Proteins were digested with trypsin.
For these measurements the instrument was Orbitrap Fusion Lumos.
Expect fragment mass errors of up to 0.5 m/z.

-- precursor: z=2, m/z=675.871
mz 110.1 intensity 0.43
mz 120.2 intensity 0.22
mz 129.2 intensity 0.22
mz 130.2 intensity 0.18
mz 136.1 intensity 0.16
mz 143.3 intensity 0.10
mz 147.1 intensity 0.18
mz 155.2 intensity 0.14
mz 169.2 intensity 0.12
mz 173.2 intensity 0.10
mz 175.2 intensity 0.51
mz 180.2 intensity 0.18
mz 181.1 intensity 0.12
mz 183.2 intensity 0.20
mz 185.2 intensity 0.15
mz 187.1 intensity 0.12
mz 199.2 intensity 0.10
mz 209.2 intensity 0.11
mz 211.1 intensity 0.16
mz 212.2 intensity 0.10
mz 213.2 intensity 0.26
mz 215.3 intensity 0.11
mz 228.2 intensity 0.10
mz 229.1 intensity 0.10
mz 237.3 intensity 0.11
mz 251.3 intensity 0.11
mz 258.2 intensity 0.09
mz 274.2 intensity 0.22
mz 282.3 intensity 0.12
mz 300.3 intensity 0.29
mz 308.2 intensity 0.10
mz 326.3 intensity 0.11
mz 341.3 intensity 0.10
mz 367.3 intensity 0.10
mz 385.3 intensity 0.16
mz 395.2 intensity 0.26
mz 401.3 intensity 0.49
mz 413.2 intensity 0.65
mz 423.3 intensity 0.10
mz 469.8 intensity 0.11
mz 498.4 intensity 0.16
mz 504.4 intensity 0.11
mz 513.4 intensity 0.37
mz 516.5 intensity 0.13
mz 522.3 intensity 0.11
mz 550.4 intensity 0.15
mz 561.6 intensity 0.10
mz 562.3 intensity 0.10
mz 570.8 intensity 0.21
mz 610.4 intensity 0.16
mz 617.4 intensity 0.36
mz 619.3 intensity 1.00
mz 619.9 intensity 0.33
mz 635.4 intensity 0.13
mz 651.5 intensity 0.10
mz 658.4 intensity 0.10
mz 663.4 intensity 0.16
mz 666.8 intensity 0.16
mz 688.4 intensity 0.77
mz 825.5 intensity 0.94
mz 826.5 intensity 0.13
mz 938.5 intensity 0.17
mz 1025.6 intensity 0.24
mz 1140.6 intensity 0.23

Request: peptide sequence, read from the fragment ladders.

Neutral mass 1349.727 Da (precursor m/z 675.871, 2+).

Starting from water plus a proton (19.018), the y series reads from the C-terminus:
y1 175.2: +156.2 = R
y3 401.3: +226.1 = perhaps E + P, or L/I + L/I (order unknown)
y4 516.5: +115.2 = D
y5 617.4: +100.9 = T
y6 688.4: +71.0 = A
y7 825.5: +137.1 = H
y8 938.5: +113.0 = L/I
y9 1025.6: +87.1 = S
y10 1140.6: +115.0 = D
Difference between MH+ and the last y ion: 210.1 = perhaps L/I + P (order unknown)

In the b series, reading runs from the N-terminus and begins at a proton (1.007):
b2 211.1: +210.1 = perhaps L/I + P (order unknown)
b3 326.3: +115.2 = D
b4 413.2: +86.9 = S
b6 663.4: +250.2 = perhaps H + L/I, or S + Y (order unknown)

Sequence with mass gaps: [gap 210.1]DSLHATD[gap 226.1]R. L = Leu or Ile.

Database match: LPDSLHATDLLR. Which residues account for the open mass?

210.1 Da is LP, whose residues add up to 210.137.
226.1 Da is LL, whose residues add up to 226.168.
The whole peptide comes to 1349.730 Da, against 1349.727 measured.

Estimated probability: 99%
Peak assignments:
* 175.2 = y1
* 401.3 = y3
* 516.5 = y4
* 617.4 = y5
* 688.4 = y6
* 825.5 = y7
* 938.5 = y8
* 469.8 = y8^2
* 1025.6 = y9
* 513.4 = y9^2
* 1140.6 = y10
* 619.3 = y11^2
* 211.1 = b2
* 326.3 = b3
* 413.2 = b4
* 663.4 = b6
* 308.2 = b3-H2O
* 395.2 = b4-H2O
* 183.2 = a2
* 385.3 = a4
* 635.4 = a6
* 666.8 = p-H2O^2
* 110.1 = immonium H
* 826.5 = y7 isotope